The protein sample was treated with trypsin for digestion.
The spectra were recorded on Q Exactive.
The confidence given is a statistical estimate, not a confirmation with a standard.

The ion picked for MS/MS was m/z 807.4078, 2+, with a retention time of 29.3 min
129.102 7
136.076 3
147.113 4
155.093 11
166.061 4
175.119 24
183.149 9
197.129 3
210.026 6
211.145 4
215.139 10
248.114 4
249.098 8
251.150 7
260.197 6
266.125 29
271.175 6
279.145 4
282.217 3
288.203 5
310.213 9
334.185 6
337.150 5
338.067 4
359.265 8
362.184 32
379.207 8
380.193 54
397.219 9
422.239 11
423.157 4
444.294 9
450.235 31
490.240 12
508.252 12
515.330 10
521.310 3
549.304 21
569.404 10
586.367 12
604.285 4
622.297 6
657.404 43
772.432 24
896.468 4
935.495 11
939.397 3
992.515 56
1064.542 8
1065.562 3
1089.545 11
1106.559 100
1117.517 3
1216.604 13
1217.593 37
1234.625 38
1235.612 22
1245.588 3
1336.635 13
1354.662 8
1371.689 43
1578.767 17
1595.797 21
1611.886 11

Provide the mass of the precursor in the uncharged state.
Taking the proton mass 1.00728 off the m/z and then multiplying by 2 gives 1612.801 Da.

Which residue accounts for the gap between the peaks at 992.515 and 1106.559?
gap=114.044; residue=asparagine (N); residue mass=114.043

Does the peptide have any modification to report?
Modifications to report: none.

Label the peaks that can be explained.
175.119 y1; 288.203 y2; 444.294 y4; 515.330 y5; 586.367 y6; 657.404 y7; 772.432 y8; 935.495 y9; 992.515 y10; 1106.559 y11; 1234.625 y12; 1371.689 y13; 380.193 b3; 508.252 b4; 622.297 b5; 271.175 y2-NH3; 1216.604 y12-H2O; 1217.593 y12-NH3; 1354.662 y13-NH3; 362.184 b3-H2O; 490.240 b4-H2O; 604.285 b5-H2O; 939.397 b8-H2O; 215.139 a2; 251.150 int IH; 266.125 int HQ; 379.207 int IHQ; 136.076 imm(Y)

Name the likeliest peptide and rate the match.
1. EIHQNGYDAAAGVIR: 99%

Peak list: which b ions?
b3, b4 and b5.

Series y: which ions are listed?
y1, y2, y4, y5, y6, y7, y8, y9, y10, y11, y12 and y13.